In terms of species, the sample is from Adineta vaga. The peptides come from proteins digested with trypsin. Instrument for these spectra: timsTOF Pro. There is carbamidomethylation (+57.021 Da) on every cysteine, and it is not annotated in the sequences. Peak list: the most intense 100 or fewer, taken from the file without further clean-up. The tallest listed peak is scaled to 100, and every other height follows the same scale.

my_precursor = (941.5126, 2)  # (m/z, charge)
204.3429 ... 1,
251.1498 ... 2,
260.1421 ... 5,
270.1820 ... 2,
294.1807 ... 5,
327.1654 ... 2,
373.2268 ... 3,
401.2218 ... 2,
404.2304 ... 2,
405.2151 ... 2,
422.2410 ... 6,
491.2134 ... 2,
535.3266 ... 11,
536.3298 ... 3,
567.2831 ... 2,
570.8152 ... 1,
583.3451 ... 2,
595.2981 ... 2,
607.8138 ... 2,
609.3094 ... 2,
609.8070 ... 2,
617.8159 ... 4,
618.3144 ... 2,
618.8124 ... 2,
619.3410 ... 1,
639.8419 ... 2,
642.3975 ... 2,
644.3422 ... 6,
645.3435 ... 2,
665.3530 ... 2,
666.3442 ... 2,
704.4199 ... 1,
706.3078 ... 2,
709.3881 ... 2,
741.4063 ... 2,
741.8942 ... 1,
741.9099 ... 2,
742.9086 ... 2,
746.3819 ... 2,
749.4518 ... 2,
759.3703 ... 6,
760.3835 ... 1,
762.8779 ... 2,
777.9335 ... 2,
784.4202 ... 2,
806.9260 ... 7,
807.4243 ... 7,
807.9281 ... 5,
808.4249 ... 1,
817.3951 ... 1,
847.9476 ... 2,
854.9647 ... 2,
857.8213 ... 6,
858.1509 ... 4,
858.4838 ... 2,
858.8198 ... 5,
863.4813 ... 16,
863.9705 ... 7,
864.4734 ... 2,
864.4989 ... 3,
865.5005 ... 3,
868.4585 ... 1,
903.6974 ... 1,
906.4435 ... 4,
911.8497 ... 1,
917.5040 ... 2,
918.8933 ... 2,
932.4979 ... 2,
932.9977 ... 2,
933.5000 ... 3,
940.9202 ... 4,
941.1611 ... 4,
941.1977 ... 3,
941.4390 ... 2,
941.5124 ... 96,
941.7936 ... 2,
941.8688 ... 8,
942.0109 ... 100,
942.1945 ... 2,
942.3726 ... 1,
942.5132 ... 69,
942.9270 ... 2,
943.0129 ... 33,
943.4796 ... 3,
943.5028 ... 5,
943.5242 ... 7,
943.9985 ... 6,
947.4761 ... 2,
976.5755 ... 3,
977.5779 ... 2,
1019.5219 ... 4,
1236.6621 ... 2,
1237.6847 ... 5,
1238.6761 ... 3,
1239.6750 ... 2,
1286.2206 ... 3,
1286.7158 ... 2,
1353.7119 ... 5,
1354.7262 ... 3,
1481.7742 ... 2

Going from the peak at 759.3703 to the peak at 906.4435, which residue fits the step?
Between the peaks lies a gap of 147.0732, matching phenylalanine (F), for which the residue mass is 147.0684.

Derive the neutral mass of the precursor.
1881.011 Da. Working: subtract the proton mass 1.00728 from the m/z, then multiply by 2.

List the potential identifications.
GVIMKDDFINTIIQFK (confident)

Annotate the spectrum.
294.1807	y2
422.2410	y3
535.3266	y4
749.4518	y6
863.4813	y7
976.5755	y8
1353.7119	y11
1481.7742	y12
741.4063	y12^2
806.9260	y13^2
270.1820	b3
401.2218	b4
644.3422	b6
759.3703	b7
906.4435	b8
1019.5219	b9
567.2831	b10^2
617.8159	b11^2
868.4585	b15^2
404.2304	y3-H2O
405.2151	y3-NH3
854.9647	y14-NH3^2
609.3094	b11-NH3^2
665.3530	b12-H2O^2
373.2268	a4
932.4979	prec-H2O^2
932.9977	prec-NH3^2
941.5124	prec^2
260.1421	int(MK)
491.2134	int(DDFI)
536.3298	y4 isotope
609.8070	b11-NH3^2 isotope
618.3144	b11^2 isotope
618.8124	b11^2 2nd isotope
645.3435	b6 isotope
741.9099	y12^2 isotope
807.4243	y13^2 isotope
807.9281	y13^2 2nd isotope
808.4249	y13^2 3rd isotope
933.5000	prec-NH3^2 isotope
942.0109	prec^2 isotope
942.5132	prec^2 2nd isotope
943.0129	prec^2 3rd isotope
977.5779	y8 isotope
1354.7262	y11 isotope

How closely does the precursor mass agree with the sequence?
The calculated m/z comes out at 941.5108, for an error of +1.9 ppm.

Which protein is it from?
Dynein heavy chain, cytoplasmic (EDS130_LOCUS21755, A0A814RNX3, Adineta ricciae), residues 3354 to 3369 (not unique: other genes encoding it, 2).

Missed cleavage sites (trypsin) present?
1 in total, after K5.

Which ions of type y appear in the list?
y2, y3, y4, y6, y7, y8, y11, y12 and y13.